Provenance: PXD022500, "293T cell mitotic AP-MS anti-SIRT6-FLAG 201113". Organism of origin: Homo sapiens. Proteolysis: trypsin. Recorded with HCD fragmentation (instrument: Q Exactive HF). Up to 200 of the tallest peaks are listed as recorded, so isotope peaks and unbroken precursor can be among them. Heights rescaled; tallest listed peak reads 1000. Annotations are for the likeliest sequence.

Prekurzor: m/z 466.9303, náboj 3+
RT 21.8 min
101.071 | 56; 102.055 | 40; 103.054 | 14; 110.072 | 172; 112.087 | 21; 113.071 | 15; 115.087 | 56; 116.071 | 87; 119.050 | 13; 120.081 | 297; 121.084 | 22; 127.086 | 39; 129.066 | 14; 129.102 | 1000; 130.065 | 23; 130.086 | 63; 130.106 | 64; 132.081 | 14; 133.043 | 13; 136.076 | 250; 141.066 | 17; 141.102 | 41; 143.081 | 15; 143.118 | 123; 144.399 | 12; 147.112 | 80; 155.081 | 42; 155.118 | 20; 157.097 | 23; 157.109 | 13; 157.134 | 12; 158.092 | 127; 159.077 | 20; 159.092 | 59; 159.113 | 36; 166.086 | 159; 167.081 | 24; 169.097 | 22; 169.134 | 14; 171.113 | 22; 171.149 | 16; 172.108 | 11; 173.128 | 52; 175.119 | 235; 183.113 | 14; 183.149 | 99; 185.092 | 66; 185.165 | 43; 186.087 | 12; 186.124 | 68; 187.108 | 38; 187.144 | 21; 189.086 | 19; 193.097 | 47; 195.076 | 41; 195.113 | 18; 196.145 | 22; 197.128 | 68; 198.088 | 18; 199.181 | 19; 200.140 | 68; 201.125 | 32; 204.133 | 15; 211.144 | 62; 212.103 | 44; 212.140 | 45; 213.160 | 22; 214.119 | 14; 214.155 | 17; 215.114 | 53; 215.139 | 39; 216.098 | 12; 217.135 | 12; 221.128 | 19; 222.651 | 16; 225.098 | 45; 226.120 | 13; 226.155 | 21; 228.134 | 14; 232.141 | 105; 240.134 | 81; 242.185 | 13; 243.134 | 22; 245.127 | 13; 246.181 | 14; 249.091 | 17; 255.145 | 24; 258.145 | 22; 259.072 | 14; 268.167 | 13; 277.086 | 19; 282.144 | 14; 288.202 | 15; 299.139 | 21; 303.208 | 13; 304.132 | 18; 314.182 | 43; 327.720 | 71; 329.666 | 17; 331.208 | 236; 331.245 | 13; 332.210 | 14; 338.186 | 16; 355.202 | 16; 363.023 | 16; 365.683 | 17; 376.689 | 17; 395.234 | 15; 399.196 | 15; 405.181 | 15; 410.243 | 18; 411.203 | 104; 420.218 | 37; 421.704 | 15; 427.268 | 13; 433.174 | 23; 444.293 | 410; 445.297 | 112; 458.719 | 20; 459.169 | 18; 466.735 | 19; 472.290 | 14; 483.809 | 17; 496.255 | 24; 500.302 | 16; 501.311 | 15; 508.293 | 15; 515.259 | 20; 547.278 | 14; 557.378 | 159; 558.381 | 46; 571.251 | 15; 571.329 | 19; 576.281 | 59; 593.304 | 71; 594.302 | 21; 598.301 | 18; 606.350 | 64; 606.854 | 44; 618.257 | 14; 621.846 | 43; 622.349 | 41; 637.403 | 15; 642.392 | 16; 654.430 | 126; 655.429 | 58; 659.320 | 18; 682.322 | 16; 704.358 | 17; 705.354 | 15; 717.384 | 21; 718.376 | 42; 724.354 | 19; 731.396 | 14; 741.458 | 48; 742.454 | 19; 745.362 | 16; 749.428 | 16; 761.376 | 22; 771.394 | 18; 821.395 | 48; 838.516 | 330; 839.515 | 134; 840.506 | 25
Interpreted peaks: 175.119 is y1 | 232.141 is y2 | 331.208 is y3 | 444.293 is y4 | 222.651 is y4^2+ | 557.378 is y5 | 654.430 is y6 | 327.720 is y6^2+ | 741.458 is y7 | 838.516 is y8 | 483.809 is y9^2+ | 621.846 is y11^2+ | 157.097 is b1 | 304.132 is b2 | 433.174 is b3 | 329.666 is b5^2+ | 745.362 is b6 | 421.704 is b7^2+ | 157.109 is y1-H2O | 158.092 is y1-NH3 | 215.114 is y2-NH3 | 314.182 is y3-NH3 | 427.268 is y4-NH3 | 637.403 is y6-NH3 | 240.134 is b2-CH4SO | 129.102 is a1 | 405.181 is a3 | 167.081 is int PS-H2O | 183.149 is int PL-CO | 185.092 is int PS | 185.165 is int LV-CO | 211.144 is int PL | 213.160 is int LV | 226.155 is int KP | 249.091 is int M(ox)E-CO | 258.145 is int EK | 277.086 is int M(ox)E | 282.144 is int PSP | 410.243 is int KPSP | 102.055 is imm. E | 112.087 is imm. R-NH3 | 130.106 is a1 M+1 | 332.210 is y3 M+1 | 445.297 is y4 M+1 | 558.381 is y5 M+1 | 622.349 is y11^2+ M+1 | 655.429 is y6 M+1 | 839.515 is y8 M+1
Top candidate: (cam)-VM(ox)EKPSPLLVGR
How sure: 90%
Observed mass: 1397.769 Da